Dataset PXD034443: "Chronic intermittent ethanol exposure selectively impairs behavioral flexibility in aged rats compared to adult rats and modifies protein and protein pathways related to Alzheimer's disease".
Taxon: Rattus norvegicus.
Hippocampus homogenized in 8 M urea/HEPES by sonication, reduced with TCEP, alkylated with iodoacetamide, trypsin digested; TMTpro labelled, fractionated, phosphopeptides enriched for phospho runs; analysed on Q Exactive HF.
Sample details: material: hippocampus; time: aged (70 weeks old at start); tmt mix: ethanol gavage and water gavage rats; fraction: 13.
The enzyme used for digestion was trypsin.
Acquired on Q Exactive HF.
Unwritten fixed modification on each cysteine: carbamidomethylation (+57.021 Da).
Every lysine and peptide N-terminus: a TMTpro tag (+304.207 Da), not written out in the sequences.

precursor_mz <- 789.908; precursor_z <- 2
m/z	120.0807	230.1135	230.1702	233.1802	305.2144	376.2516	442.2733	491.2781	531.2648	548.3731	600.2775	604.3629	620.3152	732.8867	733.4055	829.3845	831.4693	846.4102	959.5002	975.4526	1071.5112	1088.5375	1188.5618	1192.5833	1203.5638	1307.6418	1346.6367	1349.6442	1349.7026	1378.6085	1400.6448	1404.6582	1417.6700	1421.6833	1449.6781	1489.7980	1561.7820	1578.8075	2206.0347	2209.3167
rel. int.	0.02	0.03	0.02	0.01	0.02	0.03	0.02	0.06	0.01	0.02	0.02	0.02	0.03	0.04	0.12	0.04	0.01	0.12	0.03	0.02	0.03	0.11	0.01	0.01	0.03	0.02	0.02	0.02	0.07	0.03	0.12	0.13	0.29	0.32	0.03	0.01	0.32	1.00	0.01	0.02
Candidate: ADLEPESFRPN
Reliability: very high, 99%
Modifications: only the fixed ones | Chemical formula: C63[13C]7H108N16[15N]2O23 | Calculated monoisotopic mass: 1577.8010 Da | Backbone bonds with an ion: 6 of 10 | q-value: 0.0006 | Protein: Oxidation resistance protein 1 (Oxr1, Q4V8B0) | Protein's organism: Rattus norvegicus | Specificity: one end was not made by the enzyme | Residues whose order the peaks leave open: P5-E6, S7-R9, P10-N11
Fragment annotation: precursor = 1578.8075; y7 = 846.4102; b4 = 733.4055; y9 = 1088.5375; b9 = 1349.7026; b2 = 491.2781; y7-NH3 = 829.3845; y2 = 230.1135; y5 = 620.3152; y10 = 1203.5638; y9-NH3 = 1071.5112; b6 = 959.5002; b1 = 376.2516; b3 = 604.3629; cleaved tag = 305.2144; y8 = 975.4526; Imm-F = 120.0807